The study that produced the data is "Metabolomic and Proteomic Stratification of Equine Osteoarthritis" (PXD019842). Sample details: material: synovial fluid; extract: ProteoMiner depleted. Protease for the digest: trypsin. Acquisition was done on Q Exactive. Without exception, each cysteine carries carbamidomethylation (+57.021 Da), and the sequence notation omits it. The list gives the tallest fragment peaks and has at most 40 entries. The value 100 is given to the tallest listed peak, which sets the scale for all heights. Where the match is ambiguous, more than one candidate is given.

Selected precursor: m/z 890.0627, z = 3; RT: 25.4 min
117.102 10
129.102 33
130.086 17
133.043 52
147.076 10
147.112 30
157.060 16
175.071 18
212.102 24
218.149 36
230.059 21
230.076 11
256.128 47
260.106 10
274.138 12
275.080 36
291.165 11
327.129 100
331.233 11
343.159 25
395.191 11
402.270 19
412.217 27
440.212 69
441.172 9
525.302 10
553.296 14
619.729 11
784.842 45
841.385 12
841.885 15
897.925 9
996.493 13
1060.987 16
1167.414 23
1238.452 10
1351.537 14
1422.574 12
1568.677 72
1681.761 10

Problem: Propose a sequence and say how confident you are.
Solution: {"SSVCNPNDIIPECADRCYDALAK": "99%"}

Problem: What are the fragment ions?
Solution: 327.129 is int. PND, 1568.677 is y13, 440.212 is int. PNDI, 133.043 is immonium C(cam), 256.128 is b3-H2O, 784.842 is y13^2+, 275.080 is int. CN, 218.149 is y2, 129.102 is y1-H2O, 147.112 is y1, 343.159 is int. NDI, 212.102 is int. NP, 402.270 is y4, 175.071 is b2, 130.086 is y1-NH3, 157.060 is b2-H2O, 1060.987 is y18^2+, 841.885 is y14^2+ M+1, 553.296 is int. PNDII, 996.493 is y8, 841.385 is y14^2+, 274.138 is b3, 331.233 is y3, 230.076 is int. ND, 1681.761 is y14, 260.106 is int. VC, 147.076 is a2, 441.172 is int. NPND, 897.925 is y15^2+

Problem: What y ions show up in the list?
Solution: y1, y2, y3, y4, y8, y13, y14, y15 and y18.

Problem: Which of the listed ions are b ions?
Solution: b2 and b3.